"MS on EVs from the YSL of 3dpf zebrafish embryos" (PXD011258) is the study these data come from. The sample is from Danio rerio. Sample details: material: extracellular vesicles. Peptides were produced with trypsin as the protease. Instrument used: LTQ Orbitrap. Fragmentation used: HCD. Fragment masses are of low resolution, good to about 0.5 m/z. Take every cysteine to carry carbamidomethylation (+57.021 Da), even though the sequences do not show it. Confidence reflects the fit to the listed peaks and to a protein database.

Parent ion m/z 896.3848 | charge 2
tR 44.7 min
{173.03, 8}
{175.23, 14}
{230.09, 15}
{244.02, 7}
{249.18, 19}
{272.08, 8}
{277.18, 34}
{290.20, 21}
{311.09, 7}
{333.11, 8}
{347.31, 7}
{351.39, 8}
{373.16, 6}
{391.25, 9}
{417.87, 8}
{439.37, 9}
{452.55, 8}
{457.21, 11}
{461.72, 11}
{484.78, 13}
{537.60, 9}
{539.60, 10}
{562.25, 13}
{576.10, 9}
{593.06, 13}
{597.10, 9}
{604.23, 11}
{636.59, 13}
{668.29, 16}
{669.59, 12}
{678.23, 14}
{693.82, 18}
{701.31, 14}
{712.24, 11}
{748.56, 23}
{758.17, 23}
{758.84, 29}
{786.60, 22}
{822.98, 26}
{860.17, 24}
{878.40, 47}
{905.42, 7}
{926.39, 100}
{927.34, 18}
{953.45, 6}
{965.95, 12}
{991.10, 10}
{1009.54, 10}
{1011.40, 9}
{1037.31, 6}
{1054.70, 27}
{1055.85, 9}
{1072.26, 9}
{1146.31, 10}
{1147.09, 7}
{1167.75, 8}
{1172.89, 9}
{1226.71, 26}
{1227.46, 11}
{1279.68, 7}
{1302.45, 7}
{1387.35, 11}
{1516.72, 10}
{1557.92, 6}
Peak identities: 175.23 y1, 290.20 y2, 391.25 y3, 701.31 y5, 926.39 y7, 1054.70 y8, 1226.71 y10, 693.82 y11^2+, 822.98 y13^2+, 277.18 b2, 373.16 y3-H2O, 249.18 a2, 927.34 y7 M+1, 1055.85 y8 M+1
Top candidate: FEECGDKPQFYTDR (99%)
Mods: only the fixed ones; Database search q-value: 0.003; Order not fixed by the main ion series: G5-D6, P8-Q9, F10-Y11